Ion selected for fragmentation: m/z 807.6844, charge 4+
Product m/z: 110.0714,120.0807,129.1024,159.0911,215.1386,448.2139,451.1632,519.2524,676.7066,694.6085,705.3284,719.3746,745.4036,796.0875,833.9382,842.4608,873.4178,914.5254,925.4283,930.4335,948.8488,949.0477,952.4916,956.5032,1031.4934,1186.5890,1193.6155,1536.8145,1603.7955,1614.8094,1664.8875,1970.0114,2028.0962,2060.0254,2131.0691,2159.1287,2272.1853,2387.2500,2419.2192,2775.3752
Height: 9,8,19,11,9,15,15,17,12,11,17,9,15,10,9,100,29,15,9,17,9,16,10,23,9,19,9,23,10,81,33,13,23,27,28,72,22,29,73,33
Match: ALHPREPLPPIQQHIWNMLNPPAEVTTK
Assignment confidence: 60%
Precursor neutral mass: 3226.708 Da
Peak assignments:
110.0714  immonium H
129.1024  y1-18
159.0911  immonium W
676.7066  b17^3+
745.4036  y7
796.0875  b20^3+
842.4608  y8
914.5254  b8
956.5032  y9
1193.6155  b20^2+
2028.0962  b17
2159.1287  b18
2272.1853  b19

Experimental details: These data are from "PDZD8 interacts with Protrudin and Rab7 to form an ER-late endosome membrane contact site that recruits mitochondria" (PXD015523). Organism: Homo sapiens. Sample conditions: strain: HCT116; material: cells; treatment: DSP crosslinking; extract: immunoprecipitation, on-bead tryptic digest. Digest: trypsin. Instrument for these spectra: Q Exactive Plus. Note that fragments of known charge are reported as if singly charged.